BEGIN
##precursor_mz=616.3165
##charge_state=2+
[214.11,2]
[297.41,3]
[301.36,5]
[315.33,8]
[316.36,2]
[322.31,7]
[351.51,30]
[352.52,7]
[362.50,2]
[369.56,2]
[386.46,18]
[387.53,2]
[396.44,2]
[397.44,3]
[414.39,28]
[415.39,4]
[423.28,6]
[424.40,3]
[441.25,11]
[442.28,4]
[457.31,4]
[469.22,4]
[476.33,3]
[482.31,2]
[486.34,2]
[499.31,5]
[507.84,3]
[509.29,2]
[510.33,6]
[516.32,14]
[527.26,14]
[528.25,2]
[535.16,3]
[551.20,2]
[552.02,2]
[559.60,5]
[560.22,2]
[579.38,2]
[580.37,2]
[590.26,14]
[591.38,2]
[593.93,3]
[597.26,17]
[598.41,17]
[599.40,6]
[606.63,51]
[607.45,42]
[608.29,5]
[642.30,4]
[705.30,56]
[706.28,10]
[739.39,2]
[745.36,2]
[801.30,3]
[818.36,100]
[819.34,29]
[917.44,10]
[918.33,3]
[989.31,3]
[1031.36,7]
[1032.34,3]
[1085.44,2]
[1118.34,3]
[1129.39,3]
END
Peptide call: ISNVIDNNSGAK (0.99)
Modifications: none
Chemical formula: C50H86N16O20
Monoisotopic mass: 1230.6204 Da
Precursor error: -1.6 ppm
Bonds covered: 7 of 11
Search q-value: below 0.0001
Protein match: Peptidase M1 leukotriene A4 hydrolase/aminopeptidase C-terminal domain-containing protein (BEMITA_LOCUS12838, A0A9P0F6X2)
Species: Bemisia tabaci
Neutral mass: 1230.618 Da
Peak assignments: 414.39 [b4]; 415.39 [b4+i]; 476.33 [y5]; 499.31 [a5]; 509.29 [b5-H2O]; 510.33 [b5-NH3]; 516.32 [y10^2]; 527.26 [b5]; 528.25 [b5+i]; 590.26 [y6]; 591.38 [y6+i]; 642.30 [b6]; 705.30 [y7]; 706.28 [y7+i]; 801.30 [y8-NH3]; 818.36 [y8]; 819.34 [y8+i]; 917.44 [y9]; 918.33 [y9+i]; 1085.44 [b11]

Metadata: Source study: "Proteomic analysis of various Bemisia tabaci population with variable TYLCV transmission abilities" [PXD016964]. Sample: Bemisia tabaci. Conditions of this sample: material: whole adult insects; medium: cotton seedlings. Proteins were subjected to digestion with trypsin. The experiment used LTQ Orbitrap Velos as its mass spectrometer. Expect fragment mass errors of up to 0.5 m/z.